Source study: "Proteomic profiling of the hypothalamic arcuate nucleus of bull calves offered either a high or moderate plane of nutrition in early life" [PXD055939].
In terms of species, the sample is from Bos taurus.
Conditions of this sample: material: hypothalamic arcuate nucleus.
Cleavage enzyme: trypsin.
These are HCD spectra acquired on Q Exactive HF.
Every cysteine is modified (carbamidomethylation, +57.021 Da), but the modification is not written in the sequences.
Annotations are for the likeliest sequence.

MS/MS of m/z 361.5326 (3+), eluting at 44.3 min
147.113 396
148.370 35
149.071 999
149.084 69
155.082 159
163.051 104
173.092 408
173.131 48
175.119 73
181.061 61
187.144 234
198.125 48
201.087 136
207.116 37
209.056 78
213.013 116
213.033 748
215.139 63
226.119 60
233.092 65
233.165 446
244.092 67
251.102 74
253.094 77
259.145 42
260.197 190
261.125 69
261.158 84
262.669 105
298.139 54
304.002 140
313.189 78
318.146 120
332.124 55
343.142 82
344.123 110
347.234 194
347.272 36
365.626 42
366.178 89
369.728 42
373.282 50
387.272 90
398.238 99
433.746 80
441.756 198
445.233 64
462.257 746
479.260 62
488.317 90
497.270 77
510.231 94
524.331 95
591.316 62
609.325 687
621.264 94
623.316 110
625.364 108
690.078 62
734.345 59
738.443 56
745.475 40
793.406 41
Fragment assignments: 147.113 (y1+); 260.197 (y2+); 373.282 (y3+); 187.144 (y3++); 488.317 (y4+); 625.364 (y5+); 313.189 (y5++); 738.443 (y6+); 369.728 (y6++); 398.238 (y7++); 441.756 (y8++); 201.087 (b2+); 497.270 (y9-H2O++); 173.092 (a2+); 366.178 (int. LHD); 479.260 (int. LHDI)
Putative peptide: AESGLHDILK
Certainty: confident, 99%
Close rivals: -
Modifications: none; Chemical formula: C47H79N13O16; Theoretical neutral mass: 1081.5768 Da; Error: -0.7 ppm; Cleavages seen: 8 of 9; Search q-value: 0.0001; Source protein: Protein THEM6 (THEM6, A6H707); Organism: Bos taurus; Neutral mass: 1081.576 Da